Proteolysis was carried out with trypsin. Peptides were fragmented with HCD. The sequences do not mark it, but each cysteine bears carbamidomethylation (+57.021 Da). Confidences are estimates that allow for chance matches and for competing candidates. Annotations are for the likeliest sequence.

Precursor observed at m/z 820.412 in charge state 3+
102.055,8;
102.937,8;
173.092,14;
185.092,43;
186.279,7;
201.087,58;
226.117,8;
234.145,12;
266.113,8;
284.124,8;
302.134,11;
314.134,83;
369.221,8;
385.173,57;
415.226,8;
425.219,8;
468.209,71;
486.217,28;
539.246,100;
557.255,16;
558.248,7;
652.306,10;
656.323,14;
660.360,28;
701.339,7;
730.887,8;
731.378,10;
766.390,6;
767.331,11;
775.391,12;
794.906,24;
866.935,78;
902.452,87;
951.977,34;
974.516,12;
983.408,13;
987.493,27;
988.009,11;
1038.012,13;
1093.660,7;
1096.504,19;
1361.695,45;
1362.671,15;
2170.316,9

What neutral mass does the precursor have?
Computed: 2458.214 Da. Method: (m/z − 1.00728) × 3.

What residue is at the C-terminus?
K, lysine.

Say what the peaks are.
102.06: Imm-E | 173.09: y3-NH3^2 | 185.09: b2 | 201.09: int AE | 234.15: y2 | 284.12: int EAT-H2O | 302.13: int EAT | 314.13: b3 | 385.17: b4 | 468.21: b5-H2O | 486.22: b5 | 539.25: b6-H2O | 557.26: b6 | 656.32: b7 | 660.36: y6 | 730.89: y14^2 | 766.39: y15^2 | 775.39: y7 | 794.91: y16^2 | 866.94: y18^2 | 902.45: y19^2 | 951.98: y20^2 | 974.52: y9 | 987.49: y21^2 | 1038.01: y22^2 | 1361.70: y13

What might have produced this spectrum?
[Acetyl]-AAEATAVAGSGAVGGCLAKDGLQQSK - 0.99